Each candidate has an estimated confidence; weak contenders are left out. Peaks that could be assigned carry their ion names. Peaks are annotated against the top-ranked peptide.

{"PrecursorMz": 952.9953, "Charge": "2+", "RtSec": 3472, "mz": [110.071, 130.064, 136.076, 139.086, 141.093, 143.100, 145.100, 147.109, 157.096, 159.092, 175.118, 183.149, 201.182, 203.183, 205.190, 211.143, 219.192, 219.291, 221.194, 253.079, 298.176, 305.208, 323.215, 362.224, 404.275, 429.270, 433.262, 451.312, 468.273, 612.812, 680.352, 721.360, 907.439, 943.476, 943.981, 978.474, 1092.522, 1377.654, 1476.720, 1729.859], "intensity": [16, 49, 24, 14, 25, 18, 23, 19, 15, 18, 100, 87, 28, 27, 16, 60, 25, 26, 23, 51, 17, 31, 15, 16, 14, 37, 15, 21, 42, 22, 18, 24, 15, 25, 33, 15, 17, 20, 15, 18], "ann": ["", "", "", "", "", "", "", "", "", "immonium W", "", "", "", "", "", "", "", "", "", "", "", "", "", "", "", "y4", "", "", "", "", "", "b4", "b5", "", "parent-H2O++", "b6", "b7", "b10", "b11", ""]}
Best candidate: (itraq8)-ETGEWANLDGVPISL, probability 0.90
Chemical formula: C78[13C]7H133N20[15N]O28 | Precursor error: -3.9 ppm | Intensity explained: 18% | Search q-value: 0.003 | Taxon: Penaeus vannamei | Residues the ladder does not order: E1-E4, L8-G10, P12-L15

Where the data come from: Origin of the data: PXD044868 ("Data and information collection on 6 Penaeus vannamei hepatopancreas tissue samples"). The sample derives from Penaeus vannamei. Sample details: material: hepatopancreas; treatment: white spot syndrome virus infection; time: 12 h post infection. The proteins underwent trypsin digestion. The mass spectrometer was Q Exactive HF.